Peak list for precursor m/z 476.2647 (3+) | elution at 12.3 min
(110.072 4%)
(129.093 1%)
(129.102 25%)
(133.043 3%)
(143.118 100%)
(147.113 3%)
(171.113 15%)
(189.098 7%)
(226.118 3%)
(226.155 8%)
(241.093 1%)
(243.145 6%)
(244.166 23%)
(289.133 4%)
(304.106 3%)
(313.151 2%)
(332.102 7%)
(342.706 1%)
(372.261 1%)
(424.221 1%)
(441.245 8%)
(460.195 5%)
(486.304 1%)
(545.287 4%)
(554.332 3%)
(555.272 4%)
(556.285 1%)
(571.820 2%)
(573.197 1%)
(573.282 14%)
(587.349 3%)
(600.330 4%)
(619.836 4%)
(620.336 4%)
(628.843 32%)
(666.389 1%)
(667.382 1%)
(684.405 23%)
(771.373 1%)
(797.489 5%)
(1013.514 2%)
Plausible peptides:
1. GIGGGC[+57.0215]KLPTNKPK 0.99
Mods: carbamidomethylation on C6; Precursor error: -2.8 ppm; Protein match: Uncharacterized protein (CCNA_00398, A0A0H3C6R0); Taxon: Caulobacter vibrioides; Precursor neutral mass: 1425.772 Da
Identified fragments: 147.113 y1; 244.166 y2; 372.261 y3; 486.304 y4; 587.349 y5; 684.405 y6; 342.706 y6++; 797.489 y7; 571.820 y10++; 600.330 y11++; 628.843 y12++; 171.113 b2; 129.102 y1-H2O; 226.155 y2-H2O; 666.389 y6-H2O; 667.382 y6-NH3; 619.836 y12-H2O++; 143.118 a2; 243.145 NK internal; 289.133 C[+57.0215]K internal; 313.151 PTN internal; 332.102 GGGC[+57.0215] internal; 441.245 PTNK internal; 133.043 imm C(cam); 620.336 y12-H2O++ M+1

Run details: Organism: Caulobacter vibrioides. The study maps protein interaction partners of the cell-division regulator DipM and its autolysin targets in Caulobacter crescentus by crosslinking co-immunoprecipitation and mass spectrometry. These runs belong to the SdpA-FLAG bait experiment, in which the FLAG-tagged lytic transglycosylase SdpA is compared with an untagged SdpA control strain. The sample: strain: NA1000 derivative; material: cells; extract: anti-FLAG co-immunoprecipitation after formaldehyde crosslinking. Cleaved with trypsin. Spectra from Q Exactive Plus, fragmentation method HCD.